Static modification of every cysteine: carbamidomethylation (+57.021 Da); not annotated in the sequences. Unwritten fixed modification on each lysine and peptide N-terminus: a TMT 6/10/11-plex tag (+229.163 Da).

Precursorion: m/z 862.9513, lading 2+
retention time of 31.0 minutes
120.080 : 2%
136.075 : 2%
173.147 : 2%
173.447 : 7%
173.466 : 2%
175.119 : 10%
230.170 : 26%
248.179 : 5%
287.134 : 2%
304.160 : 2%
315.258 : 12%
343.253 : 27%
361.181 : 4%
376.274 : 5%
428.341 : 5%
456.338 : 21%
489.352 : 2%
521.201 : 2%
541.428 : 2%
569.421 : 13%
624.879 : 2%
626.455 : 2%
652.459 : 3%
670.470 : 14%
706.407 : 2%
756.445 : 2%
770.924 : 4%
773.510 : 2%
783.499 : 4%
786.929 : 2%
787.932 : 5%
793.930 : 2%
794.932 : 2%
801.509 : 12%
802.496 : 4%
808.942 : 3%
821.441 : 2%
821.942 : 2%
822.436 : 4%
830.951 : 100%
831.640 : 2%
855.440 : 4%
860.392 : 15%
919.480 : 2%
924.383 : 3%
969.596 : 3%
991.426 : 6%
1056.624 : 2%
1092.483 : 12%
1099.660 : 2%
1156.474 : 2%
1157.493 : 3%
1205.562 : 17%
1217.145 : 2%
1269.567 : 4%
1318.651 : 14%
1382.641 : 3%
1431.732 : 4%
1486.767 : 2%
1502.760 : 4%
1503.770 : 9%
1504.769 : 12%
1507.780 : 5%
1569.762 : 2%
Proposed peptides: {"LILTMPASMSM[Oxidation]ER": "fair", "LILTMPASM[Oxidation]SMER": "speculative"}
Localization is not certain.
Ion assignments (top candidate):
* 830.95 = precursor-CH4SO^2
* 343.25 = b1
* 230.17 = whole tag
* 456.34 = b2
* 1205.56 = y11-CH4SO
* 860.39 = y8-CH4SO
* 1318.65 = y12-CH4SO
* 670.47 = b4
* 569.42 = b3
* 1092.48 = y10-CH4SO
* 315.26 = a1
* 801.51 = b5
* 175.12 = y1
* 991.43 = y9-CH4SO
* 428.34 = a2
* 783.50 = b5-H2O
* 1269.57 = y11
* 652.46 = b4-H2O
* 924.38 = y8
* 969.60 = b7
* 1382.64 = y12
* 1056.62 = b8
* 541.43 = a3
* 1156.47 = y10
* 287.13 = y2-NH3
* 521.20 = y4-NH3
* 304.16 = y2
* 773.51 = a5

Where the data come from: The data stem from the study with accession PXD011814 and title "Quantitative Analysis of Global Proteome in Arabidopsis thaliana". Material from Arabidopsis thaliana was analysed. Sample conditions: material: seedling. Proteolysis: trypsin. Acquired on Q Exactive with HCD.